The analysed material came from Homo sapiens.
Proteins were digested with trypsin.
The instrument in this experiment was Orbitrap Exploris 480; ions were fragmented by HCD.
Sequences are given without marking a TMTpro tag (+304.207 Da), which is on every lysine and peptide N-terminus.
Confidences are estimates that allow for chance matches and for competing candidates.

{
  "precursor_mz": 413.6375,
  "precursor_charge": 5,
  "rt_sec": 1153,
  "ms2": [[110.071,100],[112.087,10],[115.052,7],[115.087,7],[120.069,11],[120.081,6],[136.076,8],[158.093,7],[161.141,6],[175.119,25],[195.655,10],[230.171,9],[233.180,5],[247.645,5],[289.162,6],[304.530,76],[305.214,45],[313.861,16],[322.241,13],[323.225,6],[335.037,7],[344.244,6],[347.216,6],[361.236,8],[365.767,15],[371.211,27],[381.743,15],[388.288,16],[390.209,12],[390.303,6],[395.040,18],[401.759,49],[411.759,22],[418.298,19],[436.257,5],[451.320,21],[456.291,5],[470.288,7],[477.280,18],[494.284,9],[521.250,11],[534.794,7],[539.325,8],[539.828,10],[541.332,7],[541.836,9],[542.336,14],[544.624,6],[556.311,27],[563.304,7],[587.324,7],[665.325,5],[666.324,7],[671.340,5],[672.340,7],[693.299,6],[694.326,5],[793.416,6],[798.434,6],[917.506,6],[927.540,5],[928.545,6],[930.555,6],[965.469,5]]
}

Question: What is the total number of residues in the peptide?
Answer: Residues: 12.

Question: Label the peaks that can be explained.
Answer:
- 451.320: y1
- 361.236: y3^2
- 411.759: y4^2
- 477.280: y5^2
- 534.794: y6^2
- 563.304: y7^2
- 418.298: b1
- 344.244: b3^2
- 401.759: b4^2
- 470.288: b5^2
- 313.861: b5^3
- 556.311: b7^2
- 371.211: b7^3
- 390.303: a1
- 110.071: imm. H
- 112.087: imm. R-NH3
- 305.214: tag ion

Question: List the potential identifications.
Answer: IIRDHGDMTNRK [0.99]

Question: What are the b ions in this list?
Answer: b1, b3, b4, b5 and b7.

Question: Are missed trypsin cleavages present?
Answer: The sequence shows 2: after R3 and R11.

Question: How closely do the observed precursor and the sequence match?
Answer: By calculation the m/z is 413.6384, which means an error of -2.1 ppm.